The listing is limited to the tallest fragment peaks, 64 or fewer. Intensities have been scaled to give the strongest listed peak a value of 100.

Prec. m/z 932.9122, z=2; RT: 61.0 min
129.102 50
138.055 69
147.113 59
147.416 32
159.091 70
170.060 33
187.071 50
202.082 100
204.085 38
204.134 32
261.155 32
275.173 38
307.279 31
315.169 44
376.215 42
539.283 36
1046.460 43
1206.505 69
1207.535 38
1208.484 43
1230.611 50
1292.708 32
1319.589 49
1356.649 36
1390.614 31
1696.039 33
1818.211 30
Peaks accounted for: 147.113 (y1 +K), 261.155 (y2 +N), 1206.505 (y10), 1319.589 (y11 +L), 1390.614 (y12 +A), 202.082 (b2 +SN), 315.169 (b3 +L), 129.102 (y1-H2O)
Proposed peptides:
* SNLC(+57.02)ALC(+57.02)IGDE(+57.02)QGENK | long shot
* SNLC(+57.02)ALC(+57.02)IGD(+57.02)EQGENK | long shot
* SNLC(+57.02)ALC(+57.02)IGDEQGE(+57.02)NK | long shot
These differ only in where the modification sits.
Observed mass: 1863.810 Da

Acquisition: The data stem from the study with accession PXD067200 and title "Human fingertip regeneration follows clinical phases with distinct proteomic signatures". The sample derives from Homo sapiens. The sample: material: wound fluid; clinical group: fingertip amputation wound; treatment: silicone finger cap. Protease used: trypsin. Instrument of acquisition: Q Exactive HF.